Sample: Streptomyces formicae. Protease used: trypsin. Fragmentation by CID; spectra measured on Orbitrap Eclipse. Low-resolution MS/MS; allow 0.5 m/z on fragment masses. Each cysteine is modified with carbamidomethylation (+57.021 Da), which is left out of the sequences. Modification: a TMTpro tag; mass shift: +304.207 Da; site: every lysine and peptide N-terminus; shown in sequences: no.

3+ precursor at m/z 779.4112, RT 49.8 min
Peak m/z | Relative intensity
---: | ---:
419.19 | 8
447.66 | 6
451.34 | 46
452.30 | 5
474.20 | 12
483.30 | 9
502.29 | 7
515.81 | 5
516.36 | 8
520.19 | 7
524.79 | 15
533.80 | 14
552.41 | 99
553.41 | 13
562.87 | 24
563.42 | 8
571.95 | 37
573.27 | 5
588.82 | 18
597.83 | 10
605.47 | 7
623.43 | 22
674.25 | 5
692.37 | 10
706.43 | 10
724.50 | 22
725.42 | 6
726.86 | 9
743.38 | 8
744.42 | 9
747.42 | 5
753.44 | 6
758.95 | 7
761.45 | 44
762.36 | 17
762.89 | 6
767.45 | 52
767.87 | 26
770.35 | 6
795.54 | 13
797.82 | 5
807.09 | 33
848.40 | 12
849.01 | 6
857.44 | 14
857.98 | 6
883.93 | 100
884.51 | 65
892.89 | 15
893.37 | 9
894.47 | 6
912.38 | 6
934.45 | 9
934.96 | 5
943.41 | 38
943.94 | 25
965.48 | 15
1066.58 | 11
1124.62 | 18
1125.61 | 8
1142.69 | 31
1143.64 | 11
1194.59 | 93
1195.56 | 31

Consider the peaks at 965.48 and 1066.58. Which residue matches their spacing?
Spacing 101.10 -> threonine (T), residue mass 101.05.

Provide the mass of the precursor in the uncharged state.
With 1.00728 as the proton mass, (m/z − 1.00728) × 3 = 2335.212 Da.

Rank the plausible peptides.
TDGTNTATQPSYATATK
Probability: 99%

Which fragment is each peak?
  883.93 b15-H2O++
  552.41 y2
  1194.59 b9
  451.34 y1
  943.41 b16++
  571.95 y8++
  807.09 b13++
  1195.56 b9 isotope
  1142.69 y8
  562.87 y8-H2O++
  724.50 y4
  623.43 y3
  1124.62 y8-H2O
  588.82 b9-H2O++
  524.79 b8-H2O++
  892.89 b15++
  965.48 b7
  533.80 b8++
  857.44 b14++
  795.54 y5
  553.41 y2 isotope
  848.40 b14-H2O++
  1143.64 y8 isotope
  1066.58 b8
  706.43 y4-H2O
  597.83 b9++
  934.45 b16-H2O++
  483.30 b7++
  605.47 y3-H2O
  725.42 y4 isotope
  452.30 y1 isotope

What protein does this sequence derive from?
Internalin, putative (KY5_5654, A0A291QGE2), residues 672 to 688.

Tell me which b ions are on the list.
b7, b8, b9, b13, b14, b15 and b16.